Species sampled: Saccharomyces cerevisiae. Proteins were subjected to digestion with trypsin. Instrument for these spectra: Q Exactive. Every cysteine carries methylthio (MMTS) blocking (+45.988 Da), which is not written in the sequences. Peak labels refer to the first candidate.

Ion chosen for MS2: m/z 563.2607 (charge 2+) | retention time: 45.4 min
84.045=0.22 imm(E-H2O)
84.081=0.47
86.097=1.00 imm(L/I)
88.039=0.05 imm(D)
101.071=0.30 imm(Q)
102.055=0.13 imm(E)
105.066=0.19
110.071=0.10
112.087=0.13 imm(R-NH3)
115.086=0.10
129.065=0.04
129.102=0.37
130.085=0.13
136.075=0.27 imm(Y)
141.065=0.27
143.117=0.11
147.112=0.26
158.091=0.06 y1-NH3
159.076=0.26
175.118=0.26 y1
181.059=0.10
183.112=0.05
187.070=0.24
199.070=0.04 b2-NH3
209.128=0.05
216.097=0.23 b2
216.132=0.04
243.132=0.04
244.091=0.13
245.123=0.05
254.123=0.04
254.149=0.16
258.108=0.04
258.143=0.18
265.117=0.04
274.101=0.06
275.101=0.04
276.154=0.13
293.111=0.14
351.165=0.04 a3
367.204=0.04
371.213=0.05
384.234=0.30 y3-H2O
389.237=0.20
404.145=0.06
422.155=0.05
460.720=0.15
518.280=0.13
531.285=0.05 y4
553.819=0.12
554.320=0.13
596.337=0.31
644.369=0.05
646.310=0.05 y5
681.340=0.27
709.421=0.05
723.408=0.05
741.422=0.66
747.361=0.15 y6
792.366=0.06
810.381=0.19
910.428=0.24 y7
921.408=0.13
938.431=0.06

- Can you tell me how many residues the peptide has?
  9 residues in total.

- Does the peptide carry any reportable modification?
  Negative.

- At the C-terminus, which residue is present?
  Arginine, symbol R.

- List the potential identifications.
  {"SQYTDEINR": "90%"}
Another precursor seems to contribute: ADQEYEIEK, charge 2, m/z 562.76; its peaks: y1 147.112; b2 187.070; y2 276.154; y3 389.237; y4 518.280; y5 681.340; y6 810.381